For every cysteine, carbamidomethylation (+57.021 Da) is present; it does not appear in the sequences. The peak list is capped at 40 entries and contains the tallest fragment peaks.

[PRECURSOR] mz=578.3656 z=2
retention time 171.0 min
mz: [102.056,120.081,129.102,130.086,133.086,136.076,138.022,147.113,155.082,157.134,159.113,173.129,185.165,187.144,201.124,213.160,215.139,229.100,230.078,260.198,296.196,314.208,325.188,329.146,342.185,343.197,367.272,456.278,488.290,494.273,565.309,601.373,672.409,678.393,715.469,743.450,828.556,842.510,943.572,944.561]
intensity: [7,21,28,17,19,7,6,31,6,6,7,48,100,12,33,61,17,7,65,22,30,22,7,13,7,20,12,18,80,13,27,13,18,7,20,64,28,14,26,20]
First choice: VLTVAALPMLK, 0.99
Modified residues: none | Formula: C54H98N12O13S | Monoisotopic mass: 1154.7097 Da | Mass error: +6.0 ppm | Bonds covered: 8 of 10 | Protein: 11-beta-hydroxysteroid dehydrogenase 1 (HSD11B1, P28845) | Measured neutral mass: 1154.717 Da | Stretches of unproven order: V1-L2, P8-M9
Fragment annotation:
- y1, 147.113
- y2, 260.198
- y4, 488.290
- y5, 601.373
- y6, 672.409
- y7, 743.450
- y8, 842.510
- y9, 943.572
- b2, 213.160
- b3, 314.208
- y1-H2O, 129.102
- y1-NH3, 130.086
- b3-H2O, 296.196
- a2, 185.165
- internal TV-CO, 173.129
- internal LT-CO, 187.144
- internal TV, 201.124
- internal LT, 215.139
- internal PM, 229.100
- internal LPM, 342.185
- internal TVAA, 343.197

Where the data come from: The specimen is from Homo sapiens. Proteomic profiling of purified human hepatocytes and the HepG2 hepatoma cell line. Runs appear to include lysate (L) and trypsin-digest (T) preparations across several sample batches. Recorded for this sample: method: Q Exactive, LC-MS/MS. Fragmented using HCD.